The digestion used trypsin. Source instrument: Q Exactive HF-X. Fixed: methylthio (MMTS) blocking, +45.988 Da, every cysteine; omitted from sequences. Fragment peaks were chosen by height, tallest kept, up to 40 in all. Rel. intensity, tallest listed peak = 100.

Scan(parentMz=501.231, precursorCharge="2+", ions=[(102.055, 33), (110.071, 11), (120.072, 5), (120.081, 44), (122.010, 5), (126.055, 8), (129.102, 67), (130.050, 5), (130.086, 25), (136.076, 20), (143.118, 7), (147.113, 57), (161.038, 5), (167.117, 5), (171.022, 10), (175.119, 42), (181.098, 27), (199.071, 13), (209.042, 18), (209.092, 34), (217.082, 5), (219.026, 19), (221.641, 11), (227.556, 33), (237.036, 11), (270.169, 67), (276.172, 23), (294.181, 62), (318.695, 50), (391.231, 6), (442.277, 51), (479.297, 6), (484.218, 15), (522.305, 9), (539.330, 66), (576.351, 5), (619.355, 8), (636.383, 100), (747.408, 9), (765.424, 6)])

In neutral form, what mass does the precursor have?
1000.447 Da [(m/z − 1.00728) × 2].

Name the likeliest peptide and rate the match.
CSEPPPVAR
Confidence in the match: 0.98
Could also be: nothing close

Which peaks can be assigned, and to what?
imm(E) 102.06, a(1) 122.01, y(1) 175.12, int SE-H2O 199.07, a(2) 209.04, int SE 217.08, b(2)-H2O 219.03, y(4)(2+) 221.64, b(2) 237.04, y(5)(2+) 270.17, int PPV 294.18, y(6)(2+) 318.70, int PPPV 391.23, y(4) 442.28, y(5)-NH3 522.31, y(5) 539.33, y(6)-NH3 619.36, y(6) 636.38, y(7)-H2O 747.41, y(7) 765.42

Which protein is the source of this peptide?
Insulin receptor substrate 4 (IRS4, O14654), residues 1065 to 1073.

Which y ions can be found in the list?
y1, y4, y5, y6 and y7.

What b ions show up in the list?
b2.